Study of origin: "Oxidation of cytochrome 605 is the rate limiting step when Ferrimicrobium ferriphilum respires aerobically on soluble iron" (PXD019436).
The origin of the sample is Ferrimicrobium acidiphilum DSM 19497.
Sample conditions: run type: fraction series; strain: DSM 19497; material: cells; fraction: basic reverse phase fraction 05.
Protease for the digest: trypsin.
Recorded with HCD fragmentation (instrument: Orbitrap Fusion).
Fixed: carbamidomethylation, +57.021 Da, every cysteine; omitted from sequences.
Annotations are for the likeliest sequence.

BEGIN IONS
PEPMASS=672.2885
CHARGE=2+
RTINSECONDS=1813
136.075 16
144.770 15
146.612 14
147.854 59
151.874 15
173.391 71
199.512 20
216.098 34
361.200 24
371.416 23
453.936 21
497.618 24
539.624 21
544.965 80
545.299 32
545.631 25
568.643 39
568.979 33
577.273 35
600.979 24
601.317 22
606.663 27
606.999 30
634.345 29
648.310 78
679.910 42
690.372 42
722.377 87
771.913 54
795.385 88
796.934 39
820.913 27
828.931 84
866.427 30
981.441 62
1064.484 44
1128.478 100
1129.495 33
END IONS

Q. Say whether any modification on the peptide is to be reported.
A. Reportable modification: yes; oxidation on M3.

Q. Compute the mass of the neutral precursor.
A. 1342.562 Da, from (m/z − 1.00728) × 2.

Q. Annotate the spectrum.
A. 361.200 y2; 577.273 y4; 648.310 y5; 795.385 y6; 981.441 y8; 1128.478 y9; 216.098 b2; 1064.484 y9-CH4SO

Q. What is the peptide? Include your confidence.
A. SQM[Oxidation]DAFASEWR
How sure: 99%
Could also be: none close

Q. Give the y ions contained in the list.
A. y2, y4, y5, y6, y8 and y9.